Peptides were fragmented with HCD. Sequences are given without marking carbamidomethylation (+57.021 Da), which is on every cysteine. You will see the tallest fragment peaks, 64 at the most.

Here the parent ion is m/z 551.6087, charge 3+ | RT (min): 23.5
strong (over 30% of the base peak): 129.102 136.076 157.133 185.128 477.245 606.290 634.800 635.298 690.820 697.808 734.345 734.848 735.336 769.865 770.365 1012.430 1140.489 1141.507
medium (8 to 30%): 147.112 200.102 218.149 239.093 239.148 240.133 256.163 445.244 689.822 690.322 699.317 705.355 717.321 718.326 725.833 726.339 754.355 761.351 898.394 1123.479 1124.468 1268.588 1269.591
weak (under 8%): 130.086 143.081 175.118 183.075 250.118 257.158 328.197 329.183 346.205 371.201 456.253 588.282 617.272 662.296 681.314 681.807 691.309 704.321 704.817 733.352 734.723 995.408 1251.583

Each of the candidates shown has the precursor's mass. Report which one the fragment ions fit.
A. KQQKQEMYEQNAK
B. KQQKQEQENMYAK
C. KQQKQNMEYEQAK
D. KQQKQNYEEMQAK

D fits best.

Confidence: probable, 90%
Marked peaks: 147.112 is y1, 218.149 is y2, 346.205 is y3, 477.245 is y4, 606.290 is y5, 735.336 is y6, 898.394 is y7, 1012.430 is y8, 1140.489 is y9, 1268.588 is y10, 634.800 is y10++, 257.158 is b2, 718.326 is b11++, 129.102 is y1-H2O, 130.086 is y1-NH3, 328.197 is y3-H2O, 329.183 is y3-NH3, 588.282 is y5-H2O, 717.321 is y6-H2O, 995.408 is y8-NH3, 1123.479 is y9-NH3, 689.822 is y11-H2O++, 690.322 is y11-NH3++, 754.355 is y12-NH3++, 239.148 is b2-H2O, 240.133 is b2-NH3, 371.201 is internal KQN, 136.076 is imm(Y), 635.298 is y10++ M+1, 690.820 is y11-NH3++ M+1, 1269.591 is y10 M+1